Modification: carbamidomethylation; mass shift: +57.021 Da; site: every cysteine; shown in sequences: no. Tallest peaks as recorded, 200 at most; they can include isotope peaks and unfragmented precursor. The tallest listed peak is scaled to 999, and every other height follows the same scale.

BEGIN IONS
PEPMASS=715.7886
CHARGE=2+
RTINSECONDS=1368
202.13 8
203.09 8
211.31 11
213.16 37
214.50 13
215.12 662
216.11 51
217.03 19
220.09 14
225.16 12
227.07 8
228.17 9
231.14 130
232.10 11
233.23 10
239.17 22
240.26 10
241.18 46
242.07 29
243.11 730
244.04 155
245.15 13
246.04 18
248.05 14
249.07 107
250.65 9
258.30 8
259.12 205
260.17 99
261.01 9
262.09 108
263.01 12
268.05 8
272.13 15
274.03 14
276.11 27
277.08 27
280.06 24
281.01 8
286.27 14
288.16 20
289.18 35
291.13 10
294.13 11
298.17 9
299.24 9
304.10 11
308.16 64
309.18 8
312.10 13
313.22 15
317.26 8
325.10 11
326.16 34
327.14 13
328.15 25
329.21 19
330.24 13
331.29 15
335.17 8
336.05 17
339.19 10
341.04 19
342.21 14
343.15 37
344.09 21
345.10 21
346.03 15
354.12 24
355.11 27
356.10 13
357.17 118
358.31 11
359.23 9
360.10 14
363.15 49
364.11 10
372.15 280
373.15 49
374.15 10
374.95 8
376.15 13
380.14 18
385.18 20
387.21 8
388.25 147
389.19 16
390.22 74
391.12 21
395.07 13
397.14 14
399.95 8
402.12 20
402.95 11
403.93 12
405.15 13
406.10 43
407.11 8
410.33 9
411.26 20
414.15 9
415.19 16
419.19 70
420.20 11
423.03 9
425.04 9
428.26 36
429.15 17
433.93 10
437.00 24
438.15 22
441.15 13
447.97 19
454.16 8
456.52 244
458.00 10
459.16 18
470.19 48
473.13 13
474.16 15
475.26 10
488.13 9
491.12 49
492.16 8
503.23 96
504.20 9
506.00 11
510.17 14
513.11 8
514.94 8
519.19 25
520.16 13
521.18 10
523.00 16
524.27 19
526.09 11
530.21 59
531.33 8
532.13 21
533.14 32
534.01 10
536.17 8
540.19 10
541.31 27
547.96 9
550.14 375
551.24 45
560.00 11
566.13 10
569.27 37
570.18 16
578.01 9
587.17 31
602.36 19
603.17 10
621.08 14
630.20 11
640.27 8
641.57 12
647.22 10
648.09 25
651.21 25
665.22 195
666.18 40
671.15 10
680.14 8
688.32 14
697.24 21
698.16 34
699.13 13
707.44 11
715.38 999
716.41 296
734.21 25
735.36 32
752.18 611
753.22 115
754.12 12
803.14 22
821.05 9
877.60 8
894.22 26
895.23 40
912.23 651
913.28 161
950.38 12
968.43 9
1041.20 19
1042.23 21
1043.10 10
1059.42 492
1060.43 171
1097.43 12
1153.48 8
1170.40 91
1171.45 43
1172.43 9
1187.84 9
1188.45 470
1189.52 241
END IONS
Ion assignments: 262.09 y_2+, 390.22 y_3+, 550.14 y_4+, 665.22 y_5+, 752.18 y_6+, 912.23 y_7+, 456.52 y_7++, 1059.42 y_8+, 530.21 y_8++, 1188.45 y_9+, 243.11 b_2+, 372.15 b_3+, 519.19 b_4+, 533.14 y_4-NH3+, 734.21 y_6-H2O+, 894.22 y_7-H2O+, 895.23 y_7-NH3+, 1170.40 y_9-H2O+, 354.12 b_3-H2O+, 215.12 a_2+, 491.12 a_4+, 391.12 y_3+ 13C, 534.01 y_4-NH3+ 13C, 551.24 y_4+ 13C, 666.18 y_5+ 13C, 753.22 y_6+ 13C, 913.28 y_7+ 13C, 1060.43 y_8+ 13C, 1189.52 y_9+ 13C
Putative peptide: IEEFCSDCQSR, probability 99%
Modified residues: only the fixed ones
Theoretical neutral mass: 1429.5602 Da
Precursor mass error: +1.7 ppm
Explained intensity: 55%
Bond coverage: 8 of 10
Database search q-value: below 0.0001
From protein: Histidine--tRNA ligase (hisS, O32039)
Organism: Bacillus subtilis
Observed mass: 1429.563 Da
Residues the ladder does not order: I1-E2, S10-R11

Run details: The sample originates from Bacillus subtilis subsp. subtilis NCIB 3610 = ATCC 6051 = DSM 10. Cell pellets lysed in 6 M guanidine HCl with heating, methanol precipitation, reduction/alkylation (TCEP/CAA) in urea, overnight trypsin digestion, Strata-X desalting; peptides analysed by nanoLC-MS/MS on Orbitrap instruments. For digestion, trypsin was used. The method of fragmentation was HCD. Fragment tolerance: 0.5 m/z.